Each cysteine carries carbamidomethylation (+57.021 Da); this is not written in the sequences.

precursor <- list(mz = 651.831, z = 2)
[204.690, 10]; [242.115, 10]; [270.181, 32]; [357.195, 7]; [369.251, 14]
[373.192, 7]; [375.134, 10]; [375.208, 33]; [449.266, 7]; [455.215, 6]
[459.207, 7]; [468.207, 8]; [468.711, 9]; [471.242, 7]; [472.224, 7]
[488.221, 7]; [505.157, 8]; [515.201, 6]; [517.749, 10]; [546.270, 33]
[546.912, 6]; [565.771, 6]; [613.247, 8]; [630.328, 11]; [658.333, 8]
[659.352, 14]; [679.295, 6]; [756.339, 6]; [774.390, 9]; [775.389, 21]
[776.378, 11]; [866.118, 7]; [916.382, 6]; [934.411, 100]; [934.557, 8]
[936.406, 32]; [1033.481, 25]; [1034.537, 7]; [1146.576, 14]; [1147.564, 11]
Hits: {"(carb)-LLVCDLGNPMK": "fairly high, 90%"}
PTMs: carbamylation on the N-terminus | Elemental formula: C55H95N15O17S2 | Calculated mass: 1301.6472 Da | Intensity explained: 58% | Bonds covered: 7 of 10 | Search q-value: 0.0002 | Observed mass: 1301.647 Da | Order not fixed by the main ion series: G7-N8, P9-K11
Fragment ions:
[204.690, 10] = unassigned; [242.115, 10] = unassigned; [270.181, 32] = b2; [357.195, 7] = y3-H2O; [369.251, 14] = b3
[373.192, 7] = int(LVC); [375.134, 10] = int(VCD); [375.208, 33] = y3; [449.266, 7] = unassigned; [455.215, 6] = unassigned
[459.207, 7] = unassigned; [468.207, 8] = unassigned; [468.711, 9] = unassigned; [471.242, 7] = y4-H2O; [472.224, 7] = y4-NH3
[488.221, 7] = int(LVCD); [505.157, 8] = unassigned; [515.201, 6] = unassigned; [517.749, 10] = unassigned; [546.270, 33] = y5
[546.912, 6] = unassigned; [565.771, 6] = unassigned; [613.247, 8] = unassigned; [630.328, 11] = unassigned; [658.333, 8] = unassigned
[659.352, 14] = y6; [679.295, 6] = unassigned; [756.339, 6] = unassigned; [774.390, 9] = y7; [775.389, 21] = unassigned
[776.378, 11] = unassigned; [866.118, 7] = unassigned; [916.382, 6] = unassigned; [934.411, 100] = y8; [934.557, 8] = unassigned
[936.406, 32] = unassigned; [1033.481, 25] = y9; [1034.537, 7] = unassigned; [1146.576, 14] = y10; [1147.564, 11] = unassigned

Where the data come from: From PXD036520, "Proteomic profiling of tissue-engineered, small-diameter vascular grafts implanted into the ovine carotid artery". The specimen is from Ovis aries. The enzyme used for digestion was trypsin. Spectra from timsTOF Pro.